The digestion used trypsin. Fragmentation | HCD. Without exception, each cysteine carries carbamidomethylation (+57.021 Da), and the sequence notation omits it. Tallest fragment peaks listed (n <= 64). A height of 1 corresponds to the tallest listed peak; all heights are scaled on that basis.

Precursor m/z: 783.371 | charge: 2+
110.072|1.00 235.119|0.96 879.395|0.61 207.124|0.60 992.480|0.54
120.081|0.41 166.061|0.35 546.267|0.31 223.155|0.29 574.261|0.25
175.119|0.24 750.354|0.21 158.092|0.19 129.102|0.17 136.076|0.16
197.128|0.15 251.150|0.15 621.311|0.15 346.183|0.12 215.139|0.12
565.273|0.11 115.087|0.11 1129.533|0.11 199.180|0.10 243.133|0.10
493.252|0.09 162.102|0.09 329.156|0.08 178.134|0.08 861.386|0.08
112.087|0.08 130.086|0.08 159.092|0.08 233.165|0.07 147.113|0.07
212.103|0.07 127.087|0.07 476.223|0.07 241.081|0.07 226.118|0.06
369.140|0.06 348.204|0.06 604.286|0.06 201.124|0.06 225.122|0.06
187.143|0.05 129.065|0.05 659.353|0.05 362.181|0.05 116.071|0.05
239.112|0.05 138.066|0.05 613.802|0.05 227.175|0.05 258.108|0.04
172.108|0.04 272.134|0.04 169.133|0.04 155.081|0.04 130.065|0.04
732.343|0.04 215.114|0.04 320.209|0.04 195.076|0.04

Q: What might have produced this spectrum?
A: (pyro)-QLDPHIEEQFGGGR
How sure: 99%

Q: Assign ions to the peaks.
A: 175.119 y1; 346.183 y4; 493.252 y5; 621.311 y6; 750.354 y7; 879.395 y8; 992.480 y9; 1129.533 y10; 565.273 y10^2+; 613.802 y11^2+; 225.122 b2; 574.261 b5; 158.092 y1-17; 215.114 y2-17; 272.134 y3-17; 329.156 y4-17; 476.223 y5-17; 604.286 y6-17; 732.343 y7-18; 861.386 y8-18; 197.128 a2; 546.267 a5; 207.124 int(PH-28); 215.139 int(IE-28); 223.155 int(HI-28); 235.119 int(PH); 243.133 int(IE); 251.150 int(HI); 258.108 int(EQ); 348.204 int(PHI); 110.072 imm(H); 112.087 imm(R-17); 120.081 imm(F)

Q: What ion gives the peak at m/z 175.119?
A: The ion y1 gives the peak at m/z 175.119; it corresponds to the last residue (R), charge 1+.